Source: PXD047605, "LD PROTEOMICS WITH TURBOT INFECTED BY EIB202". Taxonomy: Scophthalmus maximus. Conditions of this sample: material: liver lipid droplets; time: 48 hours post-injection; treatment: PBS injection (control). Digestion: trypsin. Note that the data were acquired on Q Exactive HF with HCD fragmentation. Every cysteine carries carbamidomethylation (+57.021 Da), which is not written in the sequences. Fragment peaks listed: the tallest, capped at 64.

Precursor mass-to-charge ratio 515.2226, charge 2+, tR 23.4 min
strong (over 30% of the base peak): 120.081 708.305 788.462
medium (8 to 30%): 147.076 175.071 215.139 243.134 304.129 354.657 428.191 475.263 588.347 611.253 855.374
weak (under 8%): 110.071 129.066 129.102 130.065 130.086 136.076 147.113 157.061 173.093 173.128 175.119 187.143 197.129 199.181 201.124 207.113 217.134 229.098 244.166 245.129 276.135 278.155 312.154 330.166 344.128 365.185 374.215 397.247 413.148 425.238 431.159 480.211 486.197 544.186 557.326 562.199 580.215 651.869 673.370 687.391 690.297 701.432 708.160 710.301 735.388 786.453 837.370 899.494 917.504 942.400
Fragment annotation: 120.081 [imm. F] | 129.102 [y1-H2O] | 130.086 [y1-NH3] | 147.076 [a2] | 147.113 [y1] | 157.061 [b2-H2O] | 175.071 [b2] | 217.134 [internal FP-CO] | 229.098 [internal PM] | 245.129 [internal FP] | 278.155 [y2] | 304.129 [b3-H2O] | 344.128 [internal PMD] | 354.657 [y6²⁺] | 365.185 [y3] | 428.191 [y7²⁺] | 431.159 [internal PMDS] | 480.211 [y4] | 562.199 [internal PMDSM] | 611.253 [y5] | 690.297 [y6-H2O] | 708.305 [y6] | 837.370 [y7-H2O] | 855.374 [y7] | 942.400 [y8]
Proposed peptide: SSFPMDSMK [confident]
PTMs: none
Elemental formula: C43H68N10O15S2
Precursor error: -0.1 ppm
Intensity explained: 66%
Termini: one end was not made by the enzyme
Residues whose order the peaks leave open: none